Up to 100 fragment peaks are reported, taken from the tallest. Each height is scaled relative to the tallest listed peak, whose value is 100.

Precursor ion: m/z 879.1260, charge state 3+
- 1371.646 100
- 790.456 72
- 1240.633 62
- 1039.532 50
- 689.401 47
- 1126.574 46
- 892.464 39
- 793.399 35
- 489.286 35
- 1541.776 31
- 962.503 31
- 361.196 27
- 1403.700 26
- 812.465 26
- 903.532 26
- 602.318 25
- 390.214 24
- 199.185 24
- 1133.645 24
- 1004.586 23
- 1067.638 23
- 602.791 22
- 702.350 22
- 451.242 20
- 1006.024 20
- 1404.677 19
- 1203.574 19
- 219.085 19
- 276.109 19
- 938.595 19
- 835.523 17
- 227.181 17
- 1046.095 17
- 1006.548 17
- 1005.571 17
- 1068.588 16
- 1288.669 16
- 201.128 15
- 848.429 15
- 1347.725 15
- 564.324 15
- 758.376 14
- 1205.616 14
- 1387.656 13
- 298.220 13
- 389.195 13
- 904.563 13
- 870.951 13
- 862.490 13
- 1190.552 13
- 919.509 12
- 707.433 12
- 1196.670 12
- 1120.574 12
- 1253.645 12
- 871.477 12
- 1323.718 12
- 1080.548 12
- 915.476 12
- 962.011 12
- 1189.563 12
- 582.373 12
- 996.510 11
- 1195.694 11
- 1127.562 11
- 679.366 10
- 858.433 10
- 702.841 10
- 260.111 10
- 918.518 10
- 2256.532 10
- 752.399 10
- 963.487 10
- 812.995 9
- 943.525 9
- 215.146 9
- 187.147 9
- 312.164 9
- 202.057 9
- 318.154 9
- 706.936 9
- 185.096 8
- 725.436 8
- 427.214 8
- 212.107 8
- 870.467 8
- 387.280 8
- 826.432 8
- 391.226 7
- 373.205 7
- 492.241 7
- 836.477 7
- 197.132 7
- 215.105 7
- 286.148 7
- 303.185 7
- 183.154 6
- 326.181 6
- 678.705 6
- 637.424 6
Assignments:
m/z 201.128: b2
m/z 303.185: y3
m/z 390.214: y4
m/z 489.286: y5
m/z 689.401: y7
m/z 790.456: y8
m/z 903.532: y9
m/z 1004.586: y10
m/z 1133.645: y11
m/z 1189.563: b10
m/z 1347.725: y13
Rank 1: VTPEALHYDYVDVETLTSIVSAGR (highly likely, 90%)
Molecular formula: C117H183N29O40
Calculated monoisotopic mass: 2634.3177 Da
Share of listed intensity explained: 17%
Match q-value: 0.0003
Precursor neutral mass: 2634.356 Da
Order not shown by the fragments: V1-T2, P3-Y10, D12-V13, S18-I19, A22-R24

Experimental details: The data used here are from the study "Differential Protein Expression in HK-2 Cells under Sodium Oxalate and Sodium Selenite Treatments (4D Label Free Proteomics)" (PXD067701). Source species: Homo sapiens. The sample: strain: HK-2; material: cells. Proteins were proteolysed with trypsin. MS2 spectra: HCD, acquired on Q Exactive.